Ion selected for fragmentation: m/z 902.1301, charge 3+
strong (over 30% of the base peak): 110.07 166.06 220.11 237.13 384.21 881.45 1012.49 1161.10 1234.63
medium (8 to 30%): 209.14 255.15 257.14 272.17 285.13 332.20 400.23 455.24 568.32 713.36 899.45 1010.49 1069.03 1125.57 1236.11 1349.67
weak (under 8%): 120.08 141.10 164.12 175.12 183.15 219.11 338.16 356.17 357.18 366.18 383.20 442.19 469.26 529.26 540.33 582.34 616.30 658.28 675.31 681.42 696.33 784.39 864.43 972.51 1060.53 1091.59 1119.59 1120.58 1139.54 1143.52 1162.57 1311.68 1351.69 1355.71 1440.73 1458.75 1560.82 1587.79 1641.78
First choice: VHFALLPERYEPLEEPAPSEQPR, 99%
Monoisotopic mass: 2703.3657 Da; Error: +1.0 ppm; Intensity explained: 77%; Cleavages seen: 17 of 22; Observed mass: 2703.368 Da; Residues whose order the peaks leave open: V1-H2, P7-E8, Y10-E11, P12-L13, S19-E20
Fragment annotation: [(175.12, "y1"), (272.17, "y2"), (400.23, "y3"), (616.30, "y5"), (713.36, "y6"), (357.18, "y6²⁺"), (784.39, "y7"), (881.45, "y8"), (1010.49, "y9"), (1139.54, "y10"), (1349.67, "y12"), (1641.78, "y14"), (899.45, "y15²⁺"), (1012.49, "y17²⁺"), (1069.03, "y18²⁺"), (1125.57, "y19²⁺"), (1161.10, "y20²⁺"), (1234.63, "y21²⁺"), (237.13, "b2"), (384.21, "b3"), (455.24, "b4"), (568.32, "b5"), (1355.71, "b11"), (255.15, "y2-NH3"), (383.20, "y3-NH3"), (696.33, "y6-NH3"), (209.14, "a2"), (540.33, "a5"), (219.11, "internal FA"), (257.14, "internal HF-CO"), (285.13, "internal HF"), (332.20, "internal FAL"), (356.17, "internal HFA"), (442.19, "internal PSEQ"), (469.26, "internal HFAL"), (675.31, "internal PERYE"), (110.07, "imm H"), (120.08, "imm F")]

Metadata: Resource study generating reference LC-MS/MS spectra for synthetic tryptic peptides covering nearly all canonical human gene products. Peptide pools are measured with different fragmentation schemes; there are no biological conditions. Sample details: run type: standard. These are HCD spectra. No biological sample was used; the peptides were synthesised.